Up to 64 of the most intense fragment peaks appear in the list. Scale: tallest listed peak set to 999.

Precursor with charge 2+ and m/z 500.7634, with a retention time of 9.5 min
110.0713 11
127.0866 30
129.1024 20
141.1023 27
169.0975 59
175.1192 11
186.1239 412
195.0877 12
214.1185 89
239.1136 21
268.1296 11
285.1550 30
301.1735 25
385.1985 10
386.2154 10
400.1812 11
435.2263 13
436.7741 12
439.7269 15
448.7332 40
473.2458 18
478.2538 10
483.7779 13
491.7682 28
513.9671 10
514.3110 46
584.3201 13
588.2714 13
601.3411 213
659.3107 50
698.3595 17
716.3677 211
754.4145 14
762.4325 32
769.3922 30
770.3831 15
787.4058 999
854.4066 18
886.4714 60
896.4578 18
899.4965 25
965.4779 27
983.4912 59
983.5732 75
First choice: NVADSPRNK
Confidence in the match: high, 99%
Modifications: none
Elemental formula: C40H69N15O15
Calculated monoisotopic mass: 999.5098 Da
Mass error: +2.5 ppm
Bond coverage: 6 of 8
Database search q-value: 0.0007
Source protein: Translocating chain-associated membrane protein 1 (TRAM1, Q15629)
Species: Homo sapiens
Order taken from the database: P6-N8
Fragment annotation: y1-H2O at 129.1024, a2 at 186.1239, b2 at 214.1185, b3-NH3 at 268.1296, b3 at 285.1550, y5²⁺ at 301.1735, y7-H2O²⁺ at 385.1985, b4 at 400.1812, y8-NH3²⁺ at 435.2263, y4 at 514.3110, y5-NH3 at 584.3201, y5 at 601.3411, y6-H2O at 698.3595, y6 at 716.3677, y7-H2O at 769.3922, y7-NH3 at 770.3831, y7 at 787.4058, b8 at 854.4066, y8 at 886.4714

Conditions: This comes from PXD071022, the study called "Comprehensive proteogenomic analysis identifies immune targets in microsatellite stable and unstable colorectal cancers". Origin (species): Homo sapiens. Sample details: material: primary tumor tissue (colon); clinical group: colorectal adenocarcinoma; extract: HLA class I peptides (W6/32 immunoprecipitation). Digestion: none; peptides measured without protease treatment. The measurements were made on Orbitrap Ascend.